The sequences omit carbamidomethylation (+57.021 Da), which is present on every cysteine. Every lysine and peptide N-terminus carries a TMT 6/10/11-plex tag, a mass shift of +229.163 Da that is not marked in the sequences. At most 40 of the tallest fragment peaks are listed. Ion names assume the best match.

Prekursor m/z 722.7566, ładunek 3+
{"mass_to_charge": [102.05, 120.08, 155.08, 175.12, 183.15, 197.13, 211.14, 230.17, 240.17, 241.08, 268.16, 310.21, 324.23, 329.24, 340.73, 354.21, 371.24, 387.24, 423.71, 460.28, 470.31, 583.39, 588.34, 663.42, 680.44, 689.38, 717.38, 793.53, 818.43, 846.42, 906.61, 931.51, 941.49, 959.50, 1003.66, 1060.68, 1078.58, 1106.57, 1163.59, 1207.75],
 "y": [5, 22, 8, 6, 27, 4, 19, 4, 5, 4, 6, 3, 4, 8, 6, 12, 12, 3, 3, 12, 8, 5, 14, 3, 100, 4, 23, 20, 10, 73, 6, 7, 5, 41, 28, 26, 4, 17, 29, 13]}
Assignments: {"102.05": "immonium E", "120.08": "immonium F", "155.08": "internal GP", "175.12": "y1", "183.15": "internal PI-CO", "197.13": "internal VP", "211.14": "internal PI", "230.17": "whole tag", "268.16": "internal GPI", "310.21": "internal PIV", "324.23": "internal PIL", "329.24": "b1", "340.73": "y6 2+", "354.21": "y3-NH3", "371.24": "y3", "460.28": "b2", "470.31": "y4", "583.39": "y5", "588.34": "b3", "663.42": "y6-NH3", "680.44": "y6", "689.38": "a4", "717.38": "b4", "793.53": "y7", "818.43": "a5", "846.42": "b5", "906.61": "y8", "931.51": "a6", "941.49": "b6-H2O", "959.50": "b6", "1003.66": "y9", "1060.68": "y10", "1078.58": "a7", "1106.57": "b7", "1163.59": "b8", "1207.75": "y11"}
Proposed sequence: VMQEEIFGPILPIVPVR, probability 0.99
Molecular formula: C99[13C]4H169N22[15N]O25S
Monoisotopic mass: 2165.2485 Da
Error: -0.3 ppm
From protein: Aldehyde dehydrogenase (ALDH3A2, A0ABI7XY13)
Species: Felis catus
Neutral mass: 2165.248 Da
Order not shown by the fragments: P15-V16

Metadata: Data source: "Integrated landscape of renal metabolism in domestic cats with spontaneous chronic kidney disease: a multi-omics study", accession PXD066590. The sample is from Felis catus. Recorded for this sample: material: kidney cortex. Protease for the digest: trypsin. Acquired on Orbitrap Fusion Lumos.